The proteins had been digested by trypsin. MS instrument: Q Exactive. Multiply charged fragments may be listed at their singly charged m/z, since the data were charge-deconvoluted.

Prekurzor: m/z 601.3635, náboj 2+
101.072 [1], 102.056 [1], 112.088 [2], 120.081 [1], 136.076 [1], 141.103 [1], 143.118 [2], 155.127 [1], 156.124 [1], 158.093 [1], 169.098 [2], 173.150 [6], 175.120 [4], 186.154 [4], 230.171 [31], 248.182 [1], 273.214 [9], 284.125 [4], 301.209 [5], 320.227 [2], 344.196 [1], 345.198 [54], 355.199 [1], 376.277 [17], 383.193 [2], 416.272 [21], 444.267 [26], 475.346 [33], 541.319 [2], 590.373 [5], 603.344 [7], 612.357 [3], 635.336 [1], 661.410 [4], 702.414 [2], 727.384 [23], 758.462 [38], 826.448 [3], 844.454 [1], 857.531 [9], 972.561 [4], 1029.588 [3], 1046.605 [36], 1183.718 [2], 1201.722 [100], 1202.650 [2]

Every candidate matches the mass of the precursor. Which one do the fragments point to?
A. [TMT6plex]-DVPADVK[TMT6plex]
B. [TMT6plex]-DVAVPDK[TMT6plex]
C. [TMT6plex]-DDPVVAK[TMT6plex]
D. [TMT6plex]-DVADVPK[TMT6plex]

Option A.

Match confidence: confident, 99%
Explained peaks:
- y1 +K[TMT6plex], 376.277
- y2 +V, 475.346
- y3 +D, 590.373
- y4 +A, 661.410
- y5 +P, 758.462
- y6 +V, 857.531
- b1 +[TMT6plex]-D, 345.198
- b2 +V, 444.267
- b3 +P, 541.319
- b4 +A, 612.357
- b5 +D, 727.384
- b6 +V, 826.448
- a2, 416.272
- precursor, 1201.722
- int. PA-CO, 141.103
- int. PA, 169.098
- int. PAD, 284.125
- int. VPAD, 383.193
- intact tag, 230.171